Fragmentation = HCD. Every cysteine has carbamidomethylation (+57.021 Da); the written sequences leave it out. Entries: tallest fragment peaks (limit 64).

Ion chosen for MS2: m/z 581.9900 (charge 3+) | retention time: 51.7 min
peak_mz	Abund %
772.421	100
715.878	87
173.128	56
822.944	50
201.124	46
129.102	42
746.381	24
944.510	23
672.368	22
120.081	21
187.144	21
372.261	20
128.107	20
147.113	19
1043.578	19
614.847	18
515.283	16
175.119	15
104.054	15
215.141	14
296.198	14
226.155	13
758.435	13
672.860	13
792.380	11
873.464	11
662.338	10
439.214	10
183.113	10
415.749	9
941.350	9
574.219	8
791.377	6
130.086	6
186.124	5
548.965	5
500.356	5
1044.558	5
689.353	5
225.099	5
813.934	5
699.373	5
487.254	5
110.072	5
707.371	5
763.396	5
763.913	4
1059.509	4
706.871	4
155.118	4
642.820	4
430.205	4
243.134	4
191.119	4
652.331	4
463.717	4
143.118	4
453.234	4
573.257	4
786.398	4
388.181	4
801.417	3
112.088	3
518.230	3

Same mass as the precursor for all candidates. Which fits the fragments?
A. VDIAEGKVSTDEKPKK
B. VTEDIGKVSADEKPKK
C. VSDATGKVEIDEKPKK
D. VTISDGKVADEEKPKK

Option D: VTISDGKVADEEKPKK. Matched fragment ions of the b and y series: 4 for A, 6 for B, 4 for C and 13 for D.

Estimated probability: 99%
Fragment assignments:
| m/z | ion |
|---|---|
| 129.102 | y1-H2O |
| 130.086 | y1-NH3 |
| 147.113 | y1 |
| 173.128 | a2 |
| 183.113 | b2-H2O |
| 186.124 | int(GK) |
| 187.144 | int(TI-CO) |
| 201.124 | b2 |
| 215.141 | int(TI) |
| 226.155 | int(KP) |
| 296.198 | b3-H2O |
| 372.261 | y3 |
| 388.181 | int(SDGK) |
| 500.356 | y4 |
| 515.283 | y14+++ |
| 548.965 | y15+++ |
| 614.847 | y11++ |
| 672.368 | y12++ |
| 706.871 | y13-H2O++ |
| 707.371 | y13-NH3++ |
| 715.878 | y13++ |
| 758.435 | y6 |
| 763.913 | y14-NH3++ |
| 772.421 | y14++ |
| 813.934 | y15-H2O++ |
| 822.944 | y15++ |
| 873.464 | y7 |
| 944.510 | y8 |
| 1043.578 | y9 |